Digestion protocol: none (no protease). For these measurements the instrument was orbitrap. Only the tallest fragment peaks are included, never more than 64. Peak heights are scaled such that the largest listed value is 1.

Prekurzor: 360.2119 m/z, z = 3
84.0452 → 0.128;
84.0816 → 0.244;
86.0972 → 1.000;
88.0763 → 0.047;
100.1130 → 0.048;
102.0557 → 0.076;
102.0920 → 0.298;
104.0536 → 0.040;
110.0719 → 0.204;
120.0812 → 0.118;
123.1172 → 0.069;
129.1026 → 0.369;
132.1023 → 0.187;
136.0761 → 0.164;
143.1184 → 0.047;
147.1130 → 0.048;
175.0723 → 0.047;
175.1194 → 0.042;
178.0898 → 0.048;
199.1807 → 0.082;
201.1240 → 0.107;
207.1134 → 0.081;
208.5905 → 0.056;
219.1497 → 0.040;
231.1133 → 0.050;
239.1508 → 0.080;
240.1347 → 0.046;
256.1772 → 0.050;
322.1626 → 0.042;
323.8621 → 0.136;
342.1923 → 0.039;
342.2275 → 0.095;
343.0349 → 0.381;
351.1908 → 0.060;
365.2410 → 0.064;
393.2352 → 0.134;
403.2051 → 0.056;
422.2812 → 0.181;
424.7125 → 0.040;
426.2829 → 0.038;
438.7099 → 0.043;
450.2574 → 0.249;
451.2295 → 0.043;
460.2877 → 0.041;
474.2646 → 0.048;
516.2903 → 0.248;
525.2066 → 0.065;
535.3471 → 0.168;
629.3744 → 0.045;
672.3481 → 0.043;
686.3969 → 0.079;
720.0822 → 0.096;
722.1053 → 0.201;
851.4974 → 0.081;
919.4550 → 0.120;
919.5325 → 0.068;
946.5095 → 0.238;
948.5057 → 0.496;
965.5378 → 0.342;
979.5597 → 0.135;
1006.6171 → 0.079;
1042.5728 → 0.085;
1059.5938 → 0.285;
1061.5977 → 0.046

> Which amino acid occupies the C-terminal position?
The residue is leucine or isoleucine (L/I).

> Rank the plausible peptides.
VRHGLNRNL - 99%

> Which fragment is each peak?
* 132.1023 = y1
* 516.2903 = y4
* 629.3744 = y5
* 686.3969 = y6
* 979.5597 = y8
* 256.1772 = b2
* 393.2352 = b3
* 450.2574 = b4
* 474.2646 = b8^2
* 239.1508 = b2-17
* 365.2410 = a3
* 351.1908 = int(RHG)
* 86.0972 = imm. L/I
* 110.0719 = imm. H